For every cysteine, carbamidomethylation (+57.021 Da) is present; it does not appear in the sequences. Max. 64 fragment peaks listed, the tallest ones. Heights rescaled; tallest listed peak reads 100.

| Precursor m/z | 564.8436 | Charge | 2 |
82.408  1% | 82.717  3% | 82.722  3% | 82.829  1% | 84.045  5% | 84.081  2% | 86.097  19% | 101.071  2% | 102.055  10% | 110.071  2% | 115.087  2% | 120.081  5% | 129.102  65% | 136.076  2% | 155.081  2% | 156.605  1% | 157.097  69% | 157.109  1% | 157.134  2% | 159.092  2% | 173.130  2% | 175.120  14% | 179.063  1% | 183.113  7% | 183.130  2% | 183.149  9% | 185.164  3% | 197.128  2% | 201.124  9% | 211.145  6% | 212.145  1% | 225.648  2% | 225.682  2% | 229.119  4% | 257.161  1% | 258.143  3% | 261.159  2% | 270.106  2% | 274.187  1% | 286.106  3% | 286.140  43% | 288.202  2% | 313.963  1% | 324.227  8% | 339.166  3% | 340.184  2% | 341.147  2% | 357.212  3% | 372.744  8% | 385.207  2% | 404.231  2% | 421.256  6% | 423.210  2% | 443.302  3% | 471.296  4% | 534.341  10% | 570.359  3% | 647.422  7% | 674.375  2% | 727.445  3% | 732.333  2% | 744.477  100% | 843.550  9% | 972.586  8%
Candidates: {"GVEVPLLFVR": 0.99}
Modifications: none | Monoisotopic mass: 1127.6703 Da | Precursor error: +2.1 ppm | Intensity explained: 86% | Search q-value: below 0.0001 | Order taken from the database: G1-V2
Annotation:
82.408  1% (unassigned) | 82.717  3% (unassigned) | 82.722  3% (unassigned) | 82.829  1% (unassigned) | 84.045  5% (immonium E-H2O) | 84.081  2% (unassigned) | 86.097  19% (immonium L/I) | 101.071  2% (unassigned) | 102.055  10% (immonium E) | 110.071  2% (unassigned) | 115.087  2% (unassigned) | 120.081  5% (immonium F) | 129.102  65% (a2) | 136.076  2% (unassigned) | 155.081  2% (unassigned) | 156.605  1% (unassigned) | 157.097  69% (b2) | 157.109  1% (y1-H2O) | 157.134  2% (unassigned) | 159.092  2% (unassigned) | 173.130  2% (unassigned) | 175.120  14% (y1) | 179.063  1% (unassigned) | 183.113  7% (unassigned) | 183.130  2% (unassigned) | 183.149  9% (int PL-CO) | 185.164  3% (unassigned) | 197.128  2% (int VP) | 201.124  9% (int VE-CO) | 211.145  6% (int PL) | 212.145  1% (unassigned) | 225.648  2% (unassigned) | 225.682  2% (unassigned) | 229.119  4% (int VE) | 257.161  1% (y2-NH3) | 258.143  3% (a3) | 261.159  2% (int LF) | 270.106  2% (unassigned) | 274.187  1% (y2) | 286.106  3% (unassigned) | 286.140  43% (b3) | 288.202  2% (unassigned) | 313.963  1% (unassigned) | 324.227  8% (int PLL) | 339.166  3% (unassigned) | 340.184  2% (unassigned) | 341.147  2% (unassigned) | 357.212  3% (a4) | 372.744  8% (y6²⁺) | 385.207  2% (b4) | 404.231  2% (y3-NH3) | 421.256  6% (y3) | 423.210  2% (unassigned) | 443.302  3% (unassigned) | 471.296  4% (int PLLF) | 534.341  10% (y4) | 570.359  3% (unassigned) | 647.422  7% (y5) | 674.375  2% (unassigned) | 727.445  3% (y6-NH3) | 732.333  2% (unassigned) | 744.477  100% (y6) | 843.550  9% (y7) | 972.586  8% (y8)

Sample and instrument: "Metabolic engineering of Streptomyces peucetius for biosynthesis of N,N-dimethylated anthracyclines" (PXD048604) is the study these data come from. The sample was taken from Streptomyces peucetius subsp. caesius. For digestion, trypsin was used. Note that the data were acquired on Q Exactive HF with HCD fragmentation.